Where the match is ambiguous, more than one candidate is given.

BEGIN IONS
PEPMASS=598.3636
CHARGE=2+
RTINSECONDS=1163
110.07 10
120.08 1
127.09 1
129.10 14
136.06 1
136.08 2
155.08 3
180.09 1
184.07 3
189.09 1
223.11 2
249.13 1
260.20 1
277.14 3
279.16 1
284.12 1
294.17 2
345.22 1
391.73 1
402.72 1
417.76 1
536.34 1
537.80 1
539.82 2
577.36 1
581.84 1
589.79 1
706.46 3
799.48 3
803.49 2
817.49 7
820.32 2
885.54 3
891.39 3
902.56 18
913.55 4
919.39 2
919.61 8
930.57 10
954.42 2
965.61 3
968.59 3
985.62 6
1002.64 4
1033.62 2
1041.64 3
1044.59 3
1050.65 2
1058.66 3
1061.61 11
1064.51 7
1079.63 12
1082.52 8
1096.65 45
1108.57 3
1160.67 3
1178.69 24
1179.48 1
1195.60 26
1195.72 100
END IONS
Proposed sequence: HRKRKQLMV
Est. probability: 99%
Mods: none
Formula: C51H94N20O11S
Bonds covered: 6 of 8
Residues whose order the peaks leave open: K3-K5
Assignments: 110.07 [imm H], 249.13 [y2], 277.14 [b2-NH3], 294.17 [b2], 345.22 [b5-NH3^2+], 417.76 [b6^2+], 539.82 [b8^2+], 706.46 [b5], 817.49 [b6-NH3], 885.54 [y7-NH3], 902.56 [y7], 930.57 [b7-NH3], 1041.64 [y8-NH3], 1058.66 [y8], 1061.61 [b8-NH3], 1195.72 [prec]

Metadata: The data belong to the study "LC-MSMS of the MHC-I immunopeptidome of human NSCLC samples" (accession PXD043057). The sample originates from Homo sapiens. Recorded for this sample: material: lung tumor tissue; clinical group: non-small cell lung carcinoma; extract: MHC class I immunoprecipitation (W6/32), eluted peptides. These peptides were analyzed without prior protease digestion. Note that the instrument was orbitrap.